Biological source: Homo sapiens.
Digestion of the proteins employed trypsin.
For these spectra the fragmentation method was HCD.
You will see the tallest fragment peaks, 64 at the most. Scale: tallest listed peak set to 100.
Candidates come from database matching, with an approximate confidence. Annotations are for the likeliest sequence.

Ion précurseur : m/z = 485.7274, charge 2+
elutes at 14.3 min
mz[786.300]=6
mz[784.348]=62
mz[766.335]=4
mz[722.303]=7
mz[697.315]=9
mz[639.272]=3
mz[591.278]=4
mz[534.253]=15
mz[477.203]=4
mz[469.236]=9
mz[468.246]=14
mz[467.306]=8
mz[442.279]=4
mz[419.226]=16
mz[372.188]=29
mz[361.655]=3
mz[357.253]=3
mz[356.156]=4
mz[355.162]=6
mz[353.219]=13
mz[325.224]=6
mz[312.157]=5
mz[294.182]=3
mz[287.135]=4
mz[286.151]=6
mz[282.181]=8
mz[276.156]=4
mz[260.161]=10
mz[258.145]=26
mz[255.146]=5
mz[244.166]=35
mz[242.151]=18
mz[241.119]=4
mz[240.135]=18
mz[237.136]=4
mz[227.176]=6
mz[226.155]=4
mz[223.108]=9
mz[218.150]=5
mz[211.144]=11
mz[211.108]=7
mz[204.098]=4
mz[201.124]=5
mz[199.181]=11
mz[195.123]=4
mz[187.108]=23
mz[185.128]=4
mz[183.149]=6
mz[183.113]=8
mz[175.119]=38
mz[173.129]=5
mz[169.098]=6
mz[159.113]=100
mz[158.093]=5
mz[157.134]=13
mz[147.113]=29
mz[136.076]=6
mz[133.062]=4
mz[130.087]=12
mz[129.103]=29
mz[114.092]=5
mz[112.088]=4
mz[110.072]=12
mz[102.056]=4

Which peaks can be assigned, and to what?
{"147.113": "y1", "218.150": "y2", "419.226": "y5", "534.253": "y6", "697.315": "y7", "784.348": "y8", "187.108": "b2", "129.103": "y1-H2O", "130.087": "y1-NH3", "201.124": "y2-NH3", "766.335": "y8-H2O", "169.098": "b2-H2O", "159.113": "a2", "136.076": "imm. Y"}

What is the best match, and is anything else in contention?
SVSYDGGSAK (0.99)

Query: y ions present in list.
y1, y2, y5, y6, y7 and y8.

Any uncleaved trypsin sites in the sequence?
No.